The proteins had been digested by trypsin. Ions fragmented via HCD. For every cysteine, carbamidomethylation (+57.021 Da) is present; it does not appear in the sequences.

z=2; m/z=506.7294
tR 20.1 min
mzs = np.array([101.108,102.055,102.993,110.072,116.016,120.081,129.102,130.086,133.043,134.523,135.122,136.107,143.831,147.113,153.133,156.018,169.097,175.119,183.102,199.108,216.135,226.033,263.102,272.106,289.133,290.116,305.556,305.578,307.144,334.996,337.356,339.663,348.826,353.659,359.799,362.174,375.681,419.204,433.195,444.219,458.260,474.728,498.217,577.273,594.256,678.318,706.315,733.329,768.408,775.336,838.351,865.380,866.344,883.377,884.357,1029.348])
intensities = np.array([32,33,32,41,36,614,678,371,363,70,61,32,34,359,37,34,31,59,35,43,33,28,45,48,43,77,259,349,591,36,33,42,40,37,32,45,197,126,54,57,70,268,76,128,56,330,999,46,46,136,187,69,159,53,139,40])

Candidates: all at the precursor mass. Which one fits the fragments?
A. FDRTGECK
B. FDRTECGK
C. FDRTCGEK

The answer is A.

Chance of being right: 0.99
Peaks accounted for: 147.113 (y1) | 307.144 (y2) | 594.256 (y5) | 375.681 (y6++) | 865.380 (y7) | 433.195 (y7++) | 263.102 (b2) | 419.204 (b3) | 577.273 (b5) | 706.315 (b6) | 353.659 (b6++) | 866.344 (b7) | 129.102 (y1-H2O) | 130.086 (y1-NH3) | 289.133 (y2-H2O) | 290.116 (y2-NH3) | 733.329 (y6-NH3) | 678.318 (a6) | 838.351 (a7) | 498.217 (parent-NH3++) | 444.219 (int RTGE) | 101.108 (imm(K)) | 102.055 (imm(E)) | 120.081 (imm(F)) | 133.043 (imm(C(cam)))